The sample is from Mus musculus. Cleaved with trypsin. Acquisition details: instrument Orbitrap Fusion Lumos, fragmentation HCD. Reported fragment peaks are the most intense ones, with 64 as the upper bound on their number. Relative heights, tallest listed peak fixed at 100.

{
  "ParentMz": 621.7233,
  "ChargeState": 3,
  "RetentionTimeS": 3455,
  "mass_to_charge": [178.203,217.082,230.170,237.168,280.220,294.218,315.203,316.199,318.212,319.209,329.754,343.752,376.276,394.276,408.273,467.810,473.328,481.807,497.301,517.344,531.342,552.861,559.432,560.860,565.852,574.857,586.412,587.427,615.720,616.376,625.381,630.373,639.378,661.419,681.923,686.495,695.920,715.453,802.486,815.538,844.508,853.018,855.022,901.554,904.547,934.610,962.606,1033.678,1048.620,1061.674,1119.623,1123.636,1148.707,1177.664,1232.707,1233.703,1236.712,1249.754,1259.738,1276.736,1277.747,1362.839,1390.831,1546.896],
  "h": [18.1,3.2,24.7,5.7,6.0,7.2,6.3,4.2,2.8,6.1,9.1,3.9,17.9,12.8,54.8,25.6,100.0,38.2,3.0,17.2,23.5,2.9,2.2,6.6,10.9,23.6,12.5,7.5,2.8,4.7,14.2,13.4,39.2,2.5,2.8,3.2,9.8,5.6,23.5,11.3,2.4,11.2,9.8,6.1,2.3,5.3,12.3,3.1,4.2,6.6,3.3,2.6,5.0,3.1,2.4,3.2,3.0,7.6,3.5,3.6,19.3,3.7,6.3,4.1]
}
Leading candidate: (+229.16)-K(+229.16)VEFVSELPK(+229.16)
Est. probability: 99%
Calculated monoisotopic mass: 1862.1486 Da
Error: -0.3 ppm
Matched intensity: 74%
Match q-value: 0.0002
Protein: Acyl-coenzyme A synthetase ACSM1, mitochondrial (Acsm1, Q91VA0)
Position in protein: 545-554
Species: Mus musculus
Measured neutral mass: 1862.148 Da
Peaks accounted for: 217.082: int SE | 230.170: whole tag | 237.168: y2 2+ | 294.218: b1 2+ | 343.752: b2 2+ | 376.276: y1 | 408.273: b3 2+ | 473.328: y2 | 481.807: b4 2+ | 531.342: b5 2+ | 559.432: a1 | 565.852: b6-H2O 2+ | 574.857: b6 2+ | 586.412: y3 | 587.427: b1 | 615.720: p-H2O 3+ | 630.373: b7-H2O 2+ | 639.378: b7 2+ | 686.495: b2 | 695.920: b8 2+ | 715.453: y4 | 802.486: y5 | 815.538: b3 | 901.554: y6 | 934.610: a4 | 962.606: b4 | 1033.678: a5 | 1048.620: y7 | 1061.674: b5 | 1148.707: b6 | 1177.664: y8 | 1249.754: a7 | 1259.738: b7-H2O | 1276.736: y9 | 1277.747: b7 | 1362.839: a8 | 1390.831: b8